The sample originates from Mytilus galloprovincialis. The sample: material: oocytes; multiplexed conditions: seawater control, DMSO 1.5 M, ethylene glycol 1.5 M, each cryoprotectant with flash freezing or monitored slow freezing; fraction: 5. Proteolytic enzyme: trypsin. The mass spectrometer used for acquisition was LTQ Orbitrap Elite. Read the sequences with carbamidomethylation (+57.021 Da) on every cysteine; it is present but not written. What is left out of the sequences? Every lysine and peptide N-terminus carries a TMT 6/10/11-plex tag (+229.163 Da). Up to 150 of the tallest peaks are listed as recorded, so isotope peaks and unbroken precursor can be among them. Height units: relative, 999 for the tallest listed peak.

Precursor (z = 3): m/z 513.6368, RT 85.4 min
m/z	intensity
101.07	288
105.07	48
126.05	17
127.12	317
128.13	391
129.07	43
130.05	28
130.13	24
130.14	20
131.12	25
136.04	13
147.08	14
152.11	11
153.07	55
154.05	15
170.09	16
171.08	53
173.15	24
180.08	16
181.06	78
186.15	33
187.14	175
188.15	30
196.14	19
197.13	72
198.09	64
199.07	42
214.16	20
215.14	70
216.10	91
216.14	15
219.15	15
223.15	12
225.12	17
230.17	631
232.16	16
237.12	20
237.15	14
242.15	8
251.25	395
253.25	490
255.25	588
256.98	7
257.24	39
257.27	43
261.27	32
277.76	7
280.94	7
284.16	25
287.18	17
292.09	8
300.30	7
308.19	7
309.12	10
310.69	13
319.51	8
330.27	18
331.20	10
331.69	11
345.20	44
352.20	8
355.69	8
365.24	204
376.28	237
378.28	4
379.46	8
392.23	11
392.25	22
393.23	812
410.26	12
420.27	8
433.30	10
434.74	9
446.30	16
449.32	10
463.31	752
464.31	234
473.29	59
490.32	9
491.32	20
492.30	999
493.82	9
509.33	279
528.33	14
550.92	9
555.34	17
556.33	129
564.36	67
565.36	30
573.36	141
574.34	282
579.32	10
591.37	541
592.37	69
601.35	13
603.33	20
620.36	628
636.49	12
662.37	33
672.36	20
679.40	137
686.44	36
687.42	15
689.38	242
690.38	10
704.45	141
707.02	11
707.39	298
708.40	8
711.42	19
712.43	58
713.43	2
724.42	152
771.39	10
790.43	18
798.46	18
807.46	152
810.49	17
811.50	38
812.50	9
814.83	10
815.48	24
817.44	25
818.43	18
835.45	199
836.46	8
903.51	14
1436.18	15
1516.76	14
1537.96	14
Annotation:
* 376.28 = y1 +K
* 463.31 = y2 +S
* 232.16 = y2++
* 591.37 = y3 +Q
* 704.45 = y4 +L
* 393.23 = b1 +Y
* 492.30 = b2 +V
* 620.36 = b3 +Q
* 707.39 = b4 +S
* 835.45 = b5 +Q
* 223.15 = y2-H2O++
* 573.36 = y3-H2O
* 574.34 = y3-NH3
* 287.18 = y3-H2O++
* 686.44 = y4-H2O
* 687.42 = y4-NH3
* 815.48 = y5-NH3
* 603.33 = b3-NH3
* 689.38 = b4-H2O
* 817.44 = b5-H2O
* 818.43 = b5-NH3
* 365.24 = a1
* 679.40 = a4
* 807.46 = a5
* 198.09 = int(QS-H2O)
* 214.16 = int(QL-CO)
* 216.10 = int(QS)
* 242.15 = int(QL)
* 101.07 = immonium Q
* 230.17 = intact tag
* 127.12 = tag reporter
* 128.13 = tag reporter
* 130.13 = tag reporter
* 130.14 = tag reporter
* 464.31 = y2 iso1
* 592.37 = y3 iso1
* 690.38 = b4-H2O iso1
* 708.40 = b4 iso1
* 836.46 = b5 iso1
Possible identities:
1. YVQSQLQSK [99%]
PTMs: only the fixed ones | Molecular formula: C63[13C]8H117N15[15N]2O20 | Theoretical neutral mass: 1537.8870 Da | Error: +1.0 ppm | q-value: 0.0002 | From protein: Vitellogenin (MGAL_10B083961, A0A8B6F3S5) | Residues: 529-537 | Organism: Mytilus galloprovincialis | Observed mass: 1537.889 Da